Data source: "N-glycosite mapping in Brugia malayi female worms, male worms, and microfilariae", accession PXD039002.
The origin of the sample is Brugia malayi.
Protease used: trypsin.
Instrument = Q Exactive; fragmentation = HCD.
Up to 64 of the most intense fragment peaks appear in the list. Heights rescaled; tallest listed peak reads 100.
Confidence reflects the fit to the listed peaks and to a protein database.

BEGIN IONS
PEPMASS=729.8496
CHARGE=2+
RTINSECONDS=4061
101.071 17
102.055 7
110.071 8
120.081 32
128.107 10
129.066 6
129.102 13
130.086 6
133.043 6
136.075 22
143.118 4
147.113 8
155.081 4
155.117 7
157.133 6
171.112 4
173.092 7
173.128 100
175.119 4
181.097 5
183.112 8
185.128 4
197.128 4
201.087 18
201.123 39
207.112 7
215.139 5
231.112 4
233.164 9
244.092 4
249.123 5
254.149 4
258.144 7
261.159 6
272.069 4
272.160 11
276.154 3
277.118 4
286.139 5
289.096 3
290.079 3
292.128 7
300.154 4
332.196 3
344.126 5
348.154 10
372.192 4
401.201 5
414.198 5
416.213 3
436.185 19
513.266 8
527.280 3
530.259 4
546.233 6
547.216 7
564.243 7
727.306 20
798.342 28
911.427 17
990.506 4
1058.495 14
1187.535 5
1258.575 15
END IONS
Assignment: TVAEFLAYQC[Carbamidomethyl]EK
Confidence: confident, 99%
Close rivals: none found
Formula: C65H99N15O21S
Calculated monoisotopic mass: 1457.6861 Da
Mass error: -1.0 ppm
Share of listed intensity explained: 84%
Protein: Vacuolar proton pump subunit B (Bma-vha-12, A0A0K0IZ72)
Species: Brugia malayi
Residues whose order the peaks leave open: T1-V2
Explained peaks: a2 = 173.128; b2 = 201.123; imm F = 120.081; y6 = 798.342; imm Y = 136.075; y5 = 727.306; y3 = 436.185; internal-AE = 201.087; imm Q = 101.071; y7 = 911.427; y10 = 1258.575; y8 = 1058.495; y1-18 = 129.102; b3 = 272.160; internal-AEF = 348.154; internal-FL-28 = 233.164; y1 = 147.113; b2-18 = 183.112; internal-AE-28 = 173.092; y2-18 = 258.144; internal-YQ = 292.128; imm E = 102.055; y4 = 564.243; y4-17 = 547.216; y1-17 = 130.086; internal-FL = 261.159; imm C(cam) = 133.043; internal-LA-28 = 157.133; y4-18 = 546.233; y9 = 1187.535; b4 = 401.201; internal-EF-28 = 249.123; internal-EF = 277.118; internal-VAE = 300.154; internal-LA = 185.128; internal-C[Carbamidomethyl]E-18 = 272.069; b5-18 = 530.259; internal-VA = 171.112; b3-18 = 254.149; internal-VA-28 = 143.118; y2 = 276.154; internal-C[Carbamidomethyl]E = 290.079; internal-QC[Carbamidomethyl] = 289.096; internal-FLA = 332.196